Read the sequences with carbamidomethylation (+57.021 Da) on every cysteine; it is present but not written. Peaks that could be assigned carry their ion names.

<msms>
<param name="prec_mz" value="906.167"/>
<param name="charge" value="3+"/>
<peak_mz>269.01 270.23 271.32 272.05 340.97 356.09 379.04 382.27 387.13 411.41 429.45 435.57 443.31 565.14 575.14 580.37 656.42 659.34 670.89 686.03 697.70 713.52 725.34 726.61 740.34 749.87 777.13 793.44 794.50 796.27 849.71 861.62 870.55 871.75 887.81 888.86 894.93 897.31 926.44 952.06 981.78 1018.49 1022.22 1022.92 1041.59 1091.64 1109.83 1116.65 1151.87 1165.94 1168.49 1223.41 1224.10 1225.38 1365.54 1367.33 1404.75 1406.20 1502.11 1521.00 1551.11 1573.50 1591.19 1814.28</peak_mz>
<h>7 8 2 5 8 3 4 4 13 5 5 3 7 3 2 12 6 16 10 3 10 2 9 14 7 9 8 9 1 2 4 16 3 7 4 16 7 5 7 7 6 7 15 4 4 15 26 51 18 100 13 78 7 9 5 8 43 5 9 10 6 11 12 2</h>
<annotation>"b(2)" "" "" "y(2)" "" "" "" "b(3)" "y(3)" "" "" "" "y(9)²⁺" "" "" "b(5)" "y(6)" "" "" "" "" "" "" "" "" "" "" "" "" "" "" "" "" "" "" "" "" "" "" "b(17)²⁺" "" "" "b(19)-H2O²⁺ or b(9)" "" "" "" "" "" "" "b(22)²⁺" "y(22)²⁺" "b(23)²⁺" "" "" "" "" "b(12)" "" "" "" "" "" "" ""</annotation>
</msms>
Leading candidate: (+26.02)-ELIPTEEALRLLDAQLATGGIVDPR (strong, 90%)
Modifications: an acetaldehyde adduct on the N-terminus
Backbone bonds with an ion: 9 of 24
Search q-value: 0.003
Source protein: Plectin (PLEC, Q15149)
Observed mass: 2715.479 Da
Stretches of unproven order: E1-L2, P4-T5, E6-L12, D13-L16, T18-G19, G20-V22, P24-R25

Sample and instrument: Organism(s): Homo sapiens. Sample details: strain: MCF-7; material: cells; extract: immunoprecipitate, in-gel trypsin digest. Digested with trypsin. The fragment scans are low resolution (about ±0.5 m/z).